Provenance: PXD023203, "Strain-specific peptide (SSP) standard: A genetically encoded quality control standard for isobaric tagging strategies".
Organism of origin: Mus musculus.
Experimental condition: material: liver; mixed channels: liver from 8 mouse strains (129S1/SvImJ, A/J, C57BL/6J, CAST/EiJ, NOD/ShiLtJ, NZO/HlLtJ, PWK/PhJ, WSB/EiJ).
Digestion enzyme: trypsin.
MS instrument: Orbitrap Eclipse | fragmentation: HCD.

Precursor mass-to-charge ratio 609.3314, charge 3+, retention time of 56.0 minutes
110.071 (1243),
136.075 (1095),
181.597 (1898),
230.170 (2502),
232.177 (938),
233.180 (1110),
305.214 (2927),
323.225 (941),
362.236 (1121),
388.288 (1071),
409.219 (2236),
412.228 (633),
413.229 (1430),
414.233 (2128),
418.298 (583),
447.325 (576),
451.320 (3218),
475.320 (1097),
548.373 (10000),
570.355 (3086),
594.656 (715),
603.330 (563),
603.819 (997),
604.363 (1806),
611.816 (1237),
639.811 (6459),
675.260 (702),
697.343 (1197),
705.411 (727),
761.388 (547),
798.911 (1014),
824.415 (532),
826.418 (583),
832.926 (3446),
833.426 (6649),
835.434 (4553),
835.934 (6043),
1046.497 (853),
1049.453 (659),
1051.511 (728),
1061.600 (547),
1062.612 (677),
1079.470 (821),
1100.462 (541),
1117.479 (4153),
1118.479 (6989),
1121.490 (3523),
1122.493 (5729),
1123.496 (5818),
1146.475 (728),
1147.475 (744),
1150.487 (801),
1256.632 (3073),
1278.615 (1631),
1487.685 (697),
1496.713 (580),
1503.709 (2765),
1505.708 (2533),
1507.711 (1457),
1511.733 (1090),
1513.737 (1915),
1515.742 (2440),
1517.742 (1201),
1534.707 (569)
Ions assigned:
* 451.320 = y1
* 548.373 = y2
* 611.816 = y8++
* 362.236 = b1
* 475.320 = b2
* 604.363 = b3
* 705.411 = b4
* 1278.615 = b9
* 447.325 = a2
* 603.330 = parent-H2O+++
* 136.075 = imm Y
* 305.214 = whole tag
Top hit: [+304.2071]-GLETTATYDPK[+304.2071] + a sodium ion in place of a proton (+21.982 Da) (site open) - 90%